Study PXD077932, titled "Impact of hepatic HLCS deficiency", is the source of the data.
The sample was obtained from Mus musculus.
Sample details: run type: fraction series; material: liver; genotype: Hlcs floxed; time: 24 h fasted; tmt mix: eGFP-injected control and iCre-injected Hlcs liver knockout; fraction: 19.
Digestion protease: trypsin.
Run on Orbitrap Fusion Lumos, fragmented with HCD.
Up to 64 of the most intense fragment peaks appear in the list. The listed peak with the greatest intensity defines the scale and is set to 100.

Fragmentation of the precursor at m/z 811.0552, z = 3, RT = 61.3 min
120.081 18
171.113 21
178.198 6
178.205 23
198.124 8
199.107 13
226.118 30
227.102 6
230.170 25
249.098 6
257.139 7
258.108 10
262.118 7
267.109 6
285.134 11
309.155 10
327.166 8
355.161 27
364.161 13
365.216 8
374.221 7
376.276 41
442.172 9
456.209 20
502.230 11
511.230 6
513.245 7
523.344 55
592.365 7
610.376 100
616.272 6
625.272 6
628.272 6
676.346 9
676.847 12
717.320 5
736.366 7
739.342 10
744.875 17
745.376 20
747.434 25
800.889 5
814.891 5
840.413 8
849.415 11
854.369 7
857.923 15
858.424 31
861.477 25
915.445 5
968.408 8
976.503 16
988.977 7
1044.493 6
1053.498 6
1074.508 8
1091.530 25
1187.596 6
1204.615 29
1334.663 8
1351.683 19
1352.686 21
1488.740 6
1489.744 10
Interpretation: TPQEFNPEHFLDDNHSFK(tmt), 99%
Mods: a TMT 6/10/11-plex tag on K18
Formula: C107[13C]4H156N27[15N]O34
Mass error: -0.2 ppm
Explained intensity: 86%
Cleavages seen: 14 of 17
Organism: Mus musculus
Precursor neutral mass: 2430.144 Da
Peak identities: y3+ 610.38; y2+ 523.34; y1+ 376.28; int. PQ 226.12; y8+ 1204.62; int. PQE 355.16; y4+ 747.43; y7+ 1091.53; whole tag 230.17; y5+ 861.48; a2+ 171.11; y9+ iso1 1352.69; y10++ iso1 745.38; b4+ 456.21; y9+ 1351.68; immonium F 120.08; y10++ 744.88; y6+ 976.50; y12++ 857.92; b2+ 199.11; int. PEH 364.16; y9++ iso1 676.85; int. HF 285.13; y12-NH3++ 849.42; int. PQEF 502.23; int. PEHFLD 739.34; b3-H2O+ 309.16; y10+ iso1 1489.74; int. QE 258.11; y9++ 676.35; y7-NH3+ 1074.51; b3+ 327.17; y9-NH3+ 1334.66; y4-H2O++ 365.22; int. PQ-CO 198.12; int. FN 262.12; int. HF-CO 257.14; y3-H2O+ 592.37; y10-NH3++ 736.37; int. HFLD 513.25; y4++ 374.22; int. PE 227.10; int. PEHF 511.23; y10+ 1488.74; y8-NH3+ 1187.60; int. EH-H2O 249.10; y15-NH3++ 1044.49; int. EH 267.11; int. PQEFN 616.27; y11-NH3++ 800.89; b6+ 717.32